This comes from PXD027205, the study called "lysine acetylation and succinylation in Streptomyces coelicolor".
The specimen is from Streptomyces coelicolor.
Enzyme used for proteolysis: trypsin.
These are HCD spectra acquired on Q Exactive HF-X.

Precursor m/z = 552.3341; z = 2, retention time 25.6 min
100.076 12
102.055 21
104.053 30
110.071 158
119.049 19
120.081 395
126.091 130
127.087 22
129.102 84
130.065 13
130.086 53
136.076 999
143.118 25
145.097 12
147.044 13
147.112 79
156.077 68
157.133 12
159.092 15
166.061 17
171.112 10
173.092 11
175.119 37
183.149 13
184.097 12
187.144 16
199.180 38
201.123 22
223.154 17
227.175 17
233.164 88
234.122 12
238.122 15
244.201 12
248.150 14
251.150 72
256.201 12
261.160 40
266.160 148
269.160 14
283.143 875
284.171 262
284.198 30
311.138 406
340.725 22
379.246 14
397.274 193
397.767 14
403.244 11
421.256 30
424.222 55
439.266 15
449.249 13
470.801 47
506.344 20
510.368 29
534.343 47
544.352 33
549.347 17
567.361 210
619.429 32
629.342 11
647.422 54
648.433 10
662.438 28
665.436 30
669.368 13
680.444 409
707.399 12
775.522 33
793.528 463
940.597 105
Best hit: YFILK[+42.0106]IHK - 99%
Explained intensity: 84%
Bond coverage: 6 of 7
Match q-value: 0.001
From protein: Cell shape-determining protein MreB (mreB, Q9L1G6)
Measured neutral mass: 1102.654 Da
Peak assignments:
ion	m/z
y1+	147.112
y2+	284.171
y4+	567.361
y5+	680.444
y5++	340.725
y6+	793.528
y7+	940.597
y7++	470.801
b2+	311.138
b3+	424.222
y1-H2O+	129.102
y1-NH3+	130.086
y2-H2O+	266.160
y3-H2O+	379.246
y4-H2O+	549.347
a2+	283.143
int. IL-CO	199.180
int. IH-CO	223.154
int. IL	227.175
int. FI-CO	233.164
int. IH	251.150
int. LK[+42.0106]-CO	256.201
int. FI	261.160
int. LK[+42.0106]	284.198
int. K[+42.0106]IH	421.256
int. FILK[+42.0106]	544.352
imm. H	110.071
imm. F	120.081
imm. K(ac)-NH3	126.091
imm. Y	136.076
imm. K(ac)	143.118